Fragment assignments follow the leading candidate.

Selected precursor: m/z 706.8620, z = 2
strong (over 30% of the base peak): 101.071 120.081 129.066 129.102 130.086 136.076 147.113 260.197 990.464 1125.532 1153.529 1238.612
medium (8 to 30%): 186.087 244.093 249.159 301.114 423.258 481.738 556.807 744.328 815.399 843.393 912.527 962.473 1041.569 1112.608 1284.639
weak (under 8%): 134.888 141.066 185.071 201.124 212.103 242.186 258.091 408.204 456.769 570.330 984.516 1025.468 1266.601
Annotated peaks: {"y1": 147.113, "y2": 260.197, "y3": 423.258, "y4": 570.330, "y7": 912.527, "y7++": 456.769, "y8": 1041.569, "y9": 1112.608, "y9++": 556.807, "b2": 129.066, "b3": 186.087, "b4": 301.114, "b8": 744.328, "b9": 843.393, "b10": 990.464, "b11": 1153.529, "b12": 1266.601, "y1-H2O": 129.102, "y1-NH3": 130.086, "y2-H2O": 242.186, "a2": 101.071, "a9": 815.399, "a10": 962.473, "a11": 1125.532, "a12": 1238.612, "int AGD": 244.093, "immonium F": 120.081, "immonium Y": 136.076}
Match: GAGDAESRVFYLK
Est. probability: 99%
PTMs: none; Molecular formula: C63H97N17O20; Calculated mass: 1411.7096 Da; Mass error: -0.1 ppm; Share of listed intensity explained: 92%; Backbone bonds with an ion: 10 of 12; Taxon: Mus musculus; Neutral mass: 1411.709 Da; Residues the ladder does not order: G1-A2, S7-R8

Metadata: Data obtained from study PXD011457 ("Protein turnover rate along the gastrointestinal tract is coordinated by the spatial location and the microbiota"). This sample is of Mus musculus origin. Conditions of this sample: treatment: germ-free. Digest: trypsin. Fragmentation was carried out by HCD.